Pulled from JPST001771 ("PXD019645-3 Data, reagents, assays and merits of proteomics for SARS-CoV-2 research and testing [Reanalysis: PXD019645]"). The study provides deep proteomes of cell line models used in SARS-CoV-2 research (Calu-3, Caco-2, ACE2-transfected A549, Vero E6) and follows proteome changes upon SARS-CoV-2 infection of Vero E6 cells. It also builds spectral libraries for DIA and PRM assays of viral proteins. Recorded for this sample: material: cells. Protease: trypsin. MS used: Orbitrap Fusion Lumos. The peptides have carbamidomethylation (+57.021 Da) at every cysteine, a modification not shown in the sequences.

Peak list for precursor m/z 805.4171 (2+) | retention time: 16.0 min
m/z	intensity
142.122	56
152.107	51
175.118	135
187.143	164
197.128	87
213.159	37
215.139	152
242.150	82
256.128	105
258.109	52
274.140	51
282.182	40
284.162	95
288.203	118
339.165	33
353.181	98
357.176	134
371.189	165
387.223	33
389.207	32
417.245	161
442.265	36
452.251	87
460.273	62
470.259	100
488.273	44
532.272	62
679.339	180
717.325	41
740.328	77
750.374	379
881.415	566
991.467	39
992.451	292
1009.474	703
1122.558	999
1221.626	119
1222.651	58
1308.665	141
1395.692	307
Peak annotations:
175.118 y1
187.143 a2
197.128 b2-H2O
213.159 internal VL
215.139 b2
242.150 internal LQ
256.128 internal SSV-H2O
274.140 internal SSV
284.162 b3-H2O
288.203 y2
371.189 b4-H2O
387.223 internal SSVL
389.207 b4
417.245 y3
460.273 a5
470.259 b5-H2O
488.273 b5
532.272 y4
679.339 y5
750.374 y6
881.415 y7
991.467 y8-H2O
992.451 y8-NH3
1009.474 y8
1122.558 y9
1221.626 y10
1308.665 y11
1395.692 y12
Proposed peptide: LTSSVLQMAFDELR (confident, 99%)
Mass error: +0.9 ppm | Matched intensity: 88% | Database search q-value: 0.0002 | Observed mass: 1608.820 Da